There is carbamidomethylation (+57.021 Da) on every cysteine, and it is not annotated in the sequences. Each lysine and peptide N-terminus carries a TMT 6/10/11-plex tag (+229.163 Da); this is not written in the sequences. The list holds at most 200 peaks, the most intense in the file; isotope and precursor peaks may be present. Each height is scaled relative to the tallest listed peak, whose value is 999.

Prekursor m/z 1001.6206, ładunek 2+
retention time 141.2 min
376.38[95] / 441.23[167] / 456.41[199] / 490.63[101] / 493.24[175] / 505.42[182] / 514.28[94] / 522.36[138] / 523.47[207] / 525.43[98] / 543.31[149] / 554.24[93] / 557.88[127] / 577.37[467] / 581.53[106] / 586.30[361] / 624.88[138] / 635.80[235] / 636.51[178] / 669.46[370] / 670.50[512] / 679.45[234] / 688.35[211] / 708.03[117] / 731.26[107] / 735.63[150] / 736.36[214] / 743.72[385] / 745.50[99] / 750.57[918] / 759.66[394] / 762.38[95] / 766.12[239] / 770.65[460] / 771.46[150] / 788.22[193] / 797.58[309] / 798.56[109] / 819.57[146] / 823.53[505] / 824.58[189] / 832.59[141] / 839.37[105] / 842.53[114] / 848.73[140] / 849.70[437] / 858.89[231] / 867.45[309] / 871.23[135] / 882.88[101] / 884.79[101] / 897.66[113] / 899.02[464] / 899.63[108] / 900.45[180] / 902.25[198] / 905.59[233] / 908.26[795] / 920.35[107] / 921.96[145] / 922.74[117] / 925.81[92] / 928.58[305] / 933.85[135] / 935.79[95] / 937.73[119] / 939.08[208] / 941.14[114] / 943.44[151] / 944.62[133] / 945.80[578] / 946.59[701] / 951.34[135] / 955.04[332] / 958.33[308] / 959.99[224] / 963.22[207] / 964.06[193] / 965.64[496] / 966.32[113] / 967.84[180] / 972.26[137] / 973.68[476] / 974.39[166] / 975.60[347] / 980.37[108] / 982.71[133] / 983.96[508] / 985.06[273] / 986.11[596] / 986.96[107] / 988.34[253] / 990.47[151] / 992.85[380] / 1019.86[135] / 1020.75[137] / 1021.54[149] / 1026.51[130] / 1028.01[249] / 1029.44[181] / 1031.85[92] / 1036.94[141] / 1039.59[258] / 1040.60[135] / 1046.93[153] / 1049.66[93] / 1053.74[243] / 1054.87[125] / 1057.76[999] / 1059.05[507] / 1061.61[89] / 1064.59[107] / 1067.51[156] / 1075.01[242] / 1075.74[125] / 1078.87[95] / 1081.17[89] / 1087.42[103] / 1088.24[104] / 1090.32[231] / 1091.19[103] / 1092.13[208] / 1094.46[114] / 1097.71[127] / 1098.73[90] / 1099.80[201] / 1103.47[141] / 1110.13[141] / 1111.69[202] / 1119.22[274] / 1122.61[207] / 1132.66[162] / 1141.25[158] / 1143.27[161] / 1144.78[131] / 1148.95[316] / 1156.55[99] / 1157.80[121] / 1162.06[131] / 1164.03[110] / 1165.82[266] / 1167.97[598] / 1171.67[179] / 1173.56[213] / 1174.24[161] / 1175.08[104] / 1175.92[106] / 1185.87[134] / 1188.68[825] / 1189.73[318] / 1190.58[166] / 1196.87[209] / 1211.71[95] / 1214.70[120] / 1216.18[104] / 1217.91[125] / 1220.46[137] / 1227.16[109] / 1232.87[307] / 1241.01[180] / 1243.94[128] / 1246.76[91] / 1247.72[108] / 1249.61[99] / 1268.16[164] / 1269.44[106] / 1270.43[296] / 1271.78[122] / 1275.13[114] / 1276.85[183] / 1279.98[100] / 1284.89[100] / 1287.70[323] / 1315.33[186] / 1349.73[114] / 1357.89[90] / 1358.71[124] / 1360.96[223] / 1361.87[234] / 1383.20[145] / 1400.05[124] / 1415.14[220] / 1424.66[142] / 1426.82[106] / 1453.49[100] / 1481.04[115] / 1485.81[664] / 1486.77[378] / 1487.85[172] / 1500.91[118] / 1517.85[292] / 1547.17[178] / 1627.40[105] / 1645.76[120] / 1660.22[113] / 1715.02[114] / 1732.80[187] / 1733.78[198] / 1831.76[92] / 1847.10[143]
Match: ILSVQGTEPLVLFK
Certainty: highly likely
Monoisotopic mass: 2001.2280 Da; Error: -0.7 ppm; Share of listed intensity explained: 13%; Cleavages seen: 13 of 13; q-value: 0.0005; Precursor neutral mass: 2001.227 Da
Fragment annotation: y1 = 376.38 | y2 = 523.47 | y3 = 636.51 | y4 = 735.63 | y5 = 848.73 | y6 = 945.80 | y8 = 1175.92 | y9 = 1232.87 | y10 = 1360.96 | y12 = 1547.17 | y13 = 1660.22 | b2 = 456.41 | b3 = 543.31 | b5 = 770.65 | b7 = 928.58 | b8 = 1057.76 | y2-18 = 505.42 | b3-18 = 525.43 | prec-18^2+ = 992.85 | b5 isotope = 771.46 | y10 isotope = 1361.87

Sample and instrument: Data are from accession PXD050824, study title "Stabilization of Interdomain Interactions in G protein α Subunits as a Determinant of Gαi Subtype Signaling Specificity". This sample is of Homo sapiens origin. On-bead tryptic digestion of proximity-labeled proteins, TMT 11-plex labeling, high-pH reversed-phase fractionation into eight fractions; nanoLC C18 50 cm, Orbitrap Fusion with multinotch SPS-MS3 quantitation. The proteins had been digested by trypsin. The measurements used Orbitrap Fusion as the mass spectrometer and CID for fragmentation. The fragment scans are low resolution (about ±0.5 m/z).